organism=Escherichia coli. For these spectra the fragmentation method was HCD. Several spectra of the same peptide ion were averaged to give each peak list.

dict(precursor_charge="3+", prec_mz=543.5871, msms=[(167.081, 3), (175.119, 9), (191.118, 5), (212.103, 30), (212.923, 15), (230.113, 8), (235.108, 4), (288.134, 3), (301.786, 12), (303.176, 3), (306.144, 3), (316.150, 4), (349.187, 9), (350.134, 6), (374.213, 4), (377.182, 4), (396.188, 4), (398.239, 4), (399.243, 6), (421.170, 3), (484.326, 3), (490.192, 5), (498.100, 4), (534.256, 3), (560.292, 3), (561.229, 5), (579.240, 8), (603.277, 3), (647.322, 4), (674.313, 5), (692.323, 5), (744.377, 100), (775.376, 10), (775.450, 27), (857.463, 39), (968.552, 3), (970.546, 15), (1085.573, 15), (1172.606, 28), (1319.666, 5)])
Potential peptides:
- AS(ph)AFSDILPSWAQR (0.70)
- ASAFS(ph)DILPSWAQR (0.25)
Same sequence; the site is what is uncertain.
Interpreted peaks for the leading candidate: {"175.119": "y1", "212.103": "b3-H3PO4", "235.108": "int. FS", "288.134": "int. AFS-H2O", "303.176": "y2", "306.144": "int. AFS", "316.150": "int. SDI", "350.134": "int. FSD", "374.213": "y3", "421.170": "int. AFSD", "560.292": "y4", "561.229": "b6-H3PO4", "647.322": "y5", "674.313": "b7-H3PO4", "744.377": "y6", "857.463": "y7", "970.546": "y8", "1085.573": "y9", "1172.606": "y10", "1319.666": "y11"}